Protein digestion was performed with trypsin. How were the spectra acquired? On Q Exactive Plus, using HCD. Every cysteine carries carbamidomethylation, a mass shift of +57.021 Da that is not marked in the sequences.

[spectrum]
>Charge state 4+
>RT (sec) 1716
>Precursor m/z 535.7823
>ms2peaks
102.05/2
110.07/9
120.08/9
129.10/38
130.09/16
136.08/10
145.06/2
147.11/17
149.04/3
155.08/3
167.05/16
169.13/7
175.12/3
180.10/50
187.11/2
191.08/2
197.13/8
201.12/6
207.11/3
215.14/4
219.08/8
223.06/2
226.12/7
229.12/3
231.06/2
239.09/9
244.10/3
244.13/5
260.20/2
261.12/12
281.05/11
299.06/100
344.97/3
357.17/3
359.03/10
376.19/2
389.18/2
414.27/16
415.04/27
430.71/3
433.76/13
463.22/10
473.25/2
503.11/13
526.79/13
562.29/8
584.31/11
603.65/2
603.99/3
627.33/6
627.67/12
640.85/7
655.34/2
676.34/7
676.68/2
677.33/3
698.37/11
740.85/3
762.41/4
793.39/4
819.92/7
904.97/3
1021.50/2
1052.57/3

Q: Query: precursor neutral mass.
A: 2139.100 Da, found by subtracting 1.00728 from the m/z and multiplying the difference by 4.

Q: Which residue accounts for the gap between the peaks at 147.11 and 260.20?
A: The two peaks differ by 113.09; this matches leucine or isoleucine (L/I), residue mass 113.08.

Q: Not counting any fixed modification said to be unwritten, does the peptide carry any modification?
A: Yes. Mods: oxidation on M2.

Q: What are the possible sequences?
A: {"IM[Oxidation]AGIDKDIDGEARPQPGLK": 0.99}

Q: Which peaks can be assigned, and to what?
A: y1 147.11; y2 260.20; y4 414.27; y8(2+) 433.76; y10 1052.57; y10(2+) 526.79; y11(2+) 584.31; y12(2+) 640.85; y13(2+) 698.37; y14(2+) 762.41; y15(2+) 819.92; y17(2+) 904.97; y17(3+) 603.65; y18(3+) 627.33; y19(3+) 676.34; b2 261.12; b4 389.18; b8(2+) 430.71; y1-H2O 129.10; y1-NH3 130.09; b2-CH4SO 197.13; int AGID 357.17; imm E 102.05; y17(3+) isotope 603.99; y18(3+) isotope 627.67

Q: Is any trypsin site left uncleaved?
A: Yes; the enzyme missed 1, after K7.